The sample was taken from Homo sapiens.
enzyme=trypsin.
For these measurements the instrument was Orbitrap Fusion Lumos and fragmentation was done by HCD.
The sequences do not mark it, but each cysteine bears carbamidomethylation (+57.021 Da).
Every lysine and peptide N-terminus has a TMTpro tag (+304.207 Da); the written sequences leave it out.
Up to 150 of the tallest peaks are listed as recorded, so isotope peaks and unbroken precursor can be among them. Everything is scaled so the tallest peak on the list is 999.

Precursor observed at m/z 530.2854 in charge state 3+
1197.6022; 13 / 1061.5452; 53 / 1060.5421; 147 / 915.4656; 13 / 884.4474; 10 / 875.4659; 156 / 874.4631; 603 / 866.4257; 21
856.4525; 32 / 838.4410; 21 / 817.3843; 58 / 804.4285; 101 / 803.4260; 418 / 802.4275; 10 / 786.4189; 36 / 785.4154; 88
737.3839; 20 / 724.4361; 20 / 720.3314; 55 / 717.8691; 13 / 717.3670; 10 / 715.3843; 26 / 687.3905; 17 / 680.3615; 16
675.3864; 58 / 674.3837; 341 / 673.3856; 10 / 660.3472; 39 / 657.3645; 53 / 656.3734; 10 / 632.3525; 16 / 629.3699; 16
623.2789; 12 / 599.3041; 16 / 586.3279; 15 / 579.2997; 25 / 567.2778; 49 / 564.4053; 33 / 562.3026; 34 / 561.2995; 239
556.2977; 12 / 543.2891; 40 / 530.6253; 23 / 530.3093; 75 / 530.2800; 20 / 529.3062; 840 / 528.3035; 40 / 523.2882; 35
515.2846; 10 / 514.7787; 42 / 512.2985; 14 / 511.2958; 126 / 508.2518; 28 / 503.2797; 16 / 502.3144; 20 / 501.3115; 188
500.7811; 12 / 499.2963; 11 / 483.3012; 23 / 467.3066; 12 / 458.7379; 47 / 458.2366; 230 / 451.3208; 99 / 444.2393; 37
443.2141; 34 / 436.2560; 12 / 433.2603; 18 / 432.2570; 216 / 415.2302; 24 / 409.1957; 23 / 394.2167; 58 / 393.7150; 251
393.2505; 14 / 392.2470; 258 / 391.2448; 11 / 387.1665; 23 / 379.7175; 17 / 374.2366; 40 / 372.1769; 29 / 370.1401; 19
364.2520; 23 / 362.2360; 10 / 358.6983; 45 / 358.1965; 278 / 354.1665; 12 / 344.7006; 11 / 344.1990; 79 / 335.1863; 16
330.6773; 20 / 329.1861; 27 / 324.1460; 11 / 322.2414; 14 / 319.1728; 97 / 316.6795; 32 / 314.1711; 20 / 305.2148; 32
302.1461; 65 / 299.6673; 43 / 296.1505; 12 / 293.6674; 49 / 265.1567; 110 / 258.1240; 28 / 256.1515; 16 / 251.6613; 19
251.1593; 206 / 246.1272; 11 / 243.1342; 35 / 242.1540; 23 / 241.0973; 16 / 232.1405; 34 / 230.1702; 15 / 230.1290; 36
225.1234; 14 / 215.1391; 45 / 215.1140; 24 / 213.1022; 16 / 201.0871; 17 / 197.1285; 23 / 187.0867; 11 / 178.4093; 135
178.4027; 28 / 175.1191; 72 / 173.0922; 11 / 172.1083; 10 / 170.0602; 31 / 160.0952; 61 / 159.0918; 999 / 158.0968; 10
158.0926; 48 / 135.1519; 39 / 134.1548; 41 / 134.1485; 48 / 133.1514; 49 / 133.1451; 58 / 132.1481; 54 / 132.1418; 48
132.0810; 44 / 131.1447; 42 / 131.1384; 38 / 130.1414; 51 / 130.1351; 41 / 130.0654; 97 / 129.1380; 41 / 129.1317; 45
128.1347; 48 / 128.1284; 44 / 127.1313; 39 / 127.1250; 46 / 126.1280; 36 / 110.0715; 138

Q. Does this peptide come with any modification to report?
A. No, there is none to report.

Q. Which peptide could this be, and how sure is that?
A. SHWAELEISGR
How sure: 0.99
Close rivals: none close

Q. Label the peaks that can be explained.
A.
mz,ion
159.0918,Imm-W
874.4631,y8
803.4260,y7
674.3837,y6
358.1965,b3²⁺
392.2470,b1
393.7150,b4²⁺
561.2995,y5
458.2366,b5²⁺
432.2570,y4
501.3115,a2
875.4659,y8 iso1
1060.5421,y9
110.0715,Imm-H
511.2958,b2-H2O
265.1567,b2²⁺
804.4285,y7 iso1
319.1728,y3
785.4154,y7-H2O
175.1191,y1
302.1461,y3-NH3
160.0952,Imm-W iso1
133.1451,reporter ion
675.3864,y6 iso1
394.2167,b4²⁺ iso1
132.1481,reporter ion
1061.5452,y9 iso1
130.1414,reporter ion
133.1514,reporter ion
134.1485,reporter ion
132.1418,reporter ion
128.1347,reporter ion
158.0926,y1-NH3
458.7379,b5²⁺ iso1
127.1250,reporter ion
358.6983,b3²⁺ iso1
129.1317,reporter ion
215.1391,internal EL-CO
128.1284,reporter ion
514.7787,b6²⁺
131.1447,reporter ion
134.1548,reporter ion
130.1351,reporter ion
129.1380,reporter ion
543.2891,y5-H2O
135.1519,reporter ion
127.1313,reporter ion
131.1384,reporter ion
230.1290,internal WA-CO
786.4189,y7-H2O iso1
126.1280,reporter ion
243.1342,internal EL
562.3026,y5 iso1
443.2141,internal AELE
232.1405,y2
305.2148,cleaved tag
856.4525,y8-H2O
372.1769,internal ELE
258.1240,internal WA
329.1861,y6-NH3²⁺
715.3843,b3
579.2997,b7²⁺
415.2302,y4-NH3
215.1140,y2-NH3
364.2520,a1
387.1665,internal WAE
314.1711,internal AEL
502.3144,a2 iso1
433.2603,y4 iso1
687.3905,a3
201.0871,internal AE
599.3041,y10²⁺
256.1515,b2-H2O²⁺
225.1234,internal EL-H2O
393.2505,b1 iso1
512.2985,b2-H2O iso1
915.4656,b5
1197.6022,y10
354.1665,internal ELE-H2O
296.1505,internal HW-CO
324.1460,internal HW
173.0922,internal AE-CO
656.3734,y6-H2O
515.2846,b6²⁺ iso1

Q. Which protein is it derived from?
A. CCR4-NOT transcription complex subunit 6-like (CNOT6L, Q96LI5), residues 34 to 44.

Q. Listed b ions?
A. b1, b2, b3, b4, b5, b6 and b7.